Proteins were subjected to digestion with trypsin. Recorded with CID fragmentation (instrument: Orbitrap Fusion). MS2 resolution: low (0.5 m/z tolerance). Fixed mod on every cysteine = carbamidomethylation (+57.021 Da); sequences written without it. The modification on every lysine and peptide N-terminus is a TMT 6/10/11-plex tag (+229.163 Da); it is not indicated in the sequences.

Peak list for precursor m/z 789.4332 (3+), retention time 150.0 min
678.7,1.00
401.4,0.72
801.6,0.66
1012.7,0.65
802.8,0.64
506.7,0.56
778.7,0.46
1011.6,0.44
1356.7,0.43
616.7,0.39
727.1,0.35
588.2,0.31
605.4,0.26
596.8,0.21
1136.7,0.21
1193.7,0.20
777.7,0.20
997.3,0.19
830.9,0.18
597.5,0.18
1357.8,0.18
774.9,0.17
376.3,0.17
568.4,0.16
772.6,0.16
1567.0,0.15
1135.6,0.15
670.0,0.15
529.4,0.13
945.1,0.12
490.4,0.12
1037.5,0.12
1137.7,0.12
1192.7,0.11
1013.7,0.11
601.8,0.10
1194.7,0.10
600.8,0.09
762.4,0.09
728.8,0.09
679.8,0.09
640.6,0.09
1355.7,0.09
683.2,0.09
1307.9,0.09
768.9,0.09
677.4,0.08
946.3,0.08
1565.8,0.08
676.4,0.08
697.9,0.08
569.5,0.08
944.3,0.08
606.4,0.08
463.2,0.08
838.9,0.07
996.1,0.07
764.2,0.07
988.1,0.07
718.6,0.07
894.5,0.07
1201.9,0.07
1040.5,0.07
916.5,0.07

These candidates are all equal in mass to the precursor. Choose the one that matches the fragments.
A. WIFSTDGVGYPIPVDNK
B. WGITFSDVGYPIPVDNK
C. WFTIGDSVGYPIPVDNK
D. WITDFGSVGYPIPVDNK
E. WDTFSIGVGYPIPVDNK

A, that is, WIFSTDGVGYPIPVDNK.

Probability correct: 99%
Explained peaks: 376.3 -> y1, 490.4 -> y2, 605.4 -> y3, 801.6 -> y5, 401.4 -> y5^2+, 1011.6 -> y7, 506.7 -> y7^2+, 588.2 -> y8^2+, 616.7 -> y9^2+, 529.4 -> b2, 676.4 -> b3, 1135.6 -> b8, 568.4 -> b8^2+, 1192.7 -> b9, 596.8 -> b9^2+, 1355.7 -> b10, 678.7 -> b10^2+, 727.1 -> b11^2+, 1565.8 -> b12, 996.1 -> b16^2+, 606.4 -> y3 M+1